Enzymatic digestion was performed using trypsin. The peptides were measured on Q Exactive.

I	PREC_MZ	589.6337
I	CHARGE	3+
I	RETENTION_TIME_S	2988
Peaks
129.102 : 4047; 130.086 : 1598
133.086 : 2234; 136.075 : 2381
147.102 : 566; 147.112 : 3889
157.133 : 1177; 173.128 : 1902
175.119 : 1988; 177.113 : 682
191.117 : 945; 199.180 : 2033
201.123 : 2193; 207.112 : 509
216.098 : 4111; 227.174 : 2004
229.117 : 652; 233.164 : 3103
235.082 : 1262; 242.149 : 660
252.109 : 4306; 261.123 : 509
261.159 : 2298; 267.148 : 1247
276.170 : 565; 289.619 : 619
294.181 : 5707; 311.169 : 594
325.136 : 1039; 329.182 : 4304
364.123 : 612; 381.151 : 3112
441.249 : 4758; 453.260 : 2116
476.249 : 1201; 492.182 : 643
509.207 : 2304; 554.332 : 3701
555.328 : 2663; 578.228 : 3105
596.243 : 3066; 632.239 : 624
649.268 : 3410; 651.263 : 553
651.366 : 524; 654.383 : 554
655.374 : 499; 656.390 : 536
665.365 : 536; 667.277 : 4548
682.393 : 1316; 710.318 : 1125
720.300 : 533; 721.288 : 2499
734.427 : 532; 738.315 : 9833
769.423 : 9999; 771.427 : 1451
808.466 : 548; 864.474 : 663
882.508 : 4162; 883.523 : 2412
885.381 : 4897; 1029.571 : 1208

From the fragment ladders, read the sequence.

Since the precursor at m/z 589.6337 has charge 3+, its neutral mass is 1765.879 Da.

y-ion ladder, read starting at the C-terminus, from H2O plus a proton (19.018):
y1 147.112: +128.094 = K
y2 294.181: +147.069 = F
y3 441.249: +147.068 = F
y4 554.332: +113.083 = L/I
y5 682.393: +128.061 = Q
y6 769.423: +87.030 = S
y7 882.508: +113.085 = L/I
y8 1029.571: +147.063 = F
Subtracting the last y ion from MH+: 737.32 = an open gap

Reading from the N-terminal end, the b series starts at a proton (1.007):
b2 252.109: +251.102 = a gap that may be H + N (this step gives no order)
b3 381.151: +129.042 = E
b4 509.207: +128.056 = Q
b5 596.243: +87.036 = S
b6 667.277: +71.034 = A
b7 738.315: +71.038 = A
b8 885.381: +147.066 = F

These singly charged ions give only part of the sequence: [251.102]EQSAAFLSQLFFK. Any L could be I.

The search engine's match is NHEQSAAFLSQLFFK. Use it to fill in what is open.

251.102: NH, 251.102 by calculation
Peptide mass: 1765.879 Da (calculated).

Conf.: 0.99
Fragment annotation: y1-18 129.10, y1-17 130.09, y1 147.11, internal-LS-28 173.13, internal-LS 201.12, internal-QS 216.10, internal-FL-28 233.16, b2-17 235.08, internal-QL 242.15, b2 252.11, internal-FL 261.16, y2-18 276.17, b5-18^2+ 289.62, y2 294.18, internal-LSQ-18 311.17, b6-18^2+ 325.14, internal-LSQ 329.18, b3-17 364.12, b3 381.15, y3 441.25, internal-FLSQ 476.25, b4-17 492.18, b4 509.21, y4 554.33, b5-18 578.23, b5 596.24, b6-18 649.27, y5-17 665.37, b6 667.28, y5 682.39, a7 710.32, b7-18 720.30, b7-17 721.29, b7 738.32, y6 769.42, y7 882.51, b8 885.38, y8 1029.57